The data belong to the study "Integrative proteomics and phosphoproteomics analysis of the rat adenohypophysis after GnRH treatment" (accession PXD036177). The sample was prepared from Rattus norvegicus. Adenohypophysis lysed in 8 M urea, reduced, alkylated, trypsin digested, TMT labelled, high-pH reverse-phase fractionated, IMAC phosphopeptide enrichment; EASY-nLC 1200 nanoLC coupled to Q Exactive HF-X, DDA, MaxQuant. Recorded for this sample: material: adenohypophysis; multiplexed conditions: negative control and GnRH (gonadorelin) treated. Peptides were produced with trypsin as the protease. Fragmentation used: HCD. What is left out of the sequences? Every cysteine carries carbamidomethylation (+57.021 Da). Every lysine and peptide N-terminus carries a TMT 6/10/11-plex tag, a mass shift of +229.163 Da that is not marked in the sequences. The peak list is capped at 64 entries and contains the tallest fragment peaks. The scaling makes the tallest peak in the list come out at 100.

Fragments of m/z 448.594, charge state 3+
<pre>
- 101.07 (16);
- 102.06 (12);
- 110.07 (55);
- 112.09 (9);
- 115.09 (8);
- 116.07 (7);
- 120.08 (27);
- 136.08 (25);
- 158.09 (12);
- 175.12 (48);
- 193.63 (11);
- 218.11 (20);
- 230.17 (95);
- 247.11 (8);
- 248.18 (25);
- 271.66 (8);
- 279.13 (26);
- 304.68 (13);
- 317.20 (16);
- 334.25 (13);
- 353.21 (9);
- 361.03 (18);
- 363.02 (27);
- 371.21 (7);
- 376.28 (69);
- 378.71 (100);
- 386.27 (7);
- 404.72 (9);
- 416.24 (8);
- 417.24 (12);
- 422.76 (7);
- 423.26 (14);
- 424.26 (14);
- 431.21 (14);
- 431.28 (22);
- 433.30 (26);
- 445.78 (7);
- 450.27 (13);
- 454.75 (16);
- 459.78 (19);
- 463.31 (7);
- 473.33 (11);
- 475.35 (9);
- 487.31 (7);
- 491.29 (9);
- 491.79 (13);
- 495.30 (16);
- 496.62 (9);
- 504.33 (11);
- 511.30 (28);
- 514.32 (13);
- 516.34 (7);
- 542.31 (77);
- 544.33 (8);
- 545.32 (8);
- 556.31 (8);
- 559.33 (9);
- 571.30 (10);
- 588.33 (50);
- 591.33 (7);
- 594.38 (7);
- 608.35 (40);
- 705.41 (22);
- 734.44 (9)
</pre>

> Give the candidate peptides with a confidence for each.
SPQPPPPAPAR
Estimated confidence: 99%
Competing matches: -

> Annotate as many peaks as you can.
- 101.07: imm(Q)
- 112.09: imm(R-17)
- 158.09: y1-17
- 175.12: y1
- 230.17: whole tag
- 304.68: y6^2+
- 317.20: b1
- 353.21: y7^2+
- 386.27: a2
- 511.30: y5
- 514.32: a3
- 542.31: b3
- 591.33: y6-17
- 608.35: y6
- 705.41: y7

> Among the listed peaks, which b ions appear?
b1 and b3.

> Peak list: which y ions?
y1, y5, y6 and y7.

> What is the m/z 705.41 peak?
The identity of the m/z 705.41 peak is y7: the last 7 residues (PPPAPAR), charge 1+.

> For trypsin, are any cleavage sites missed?
None.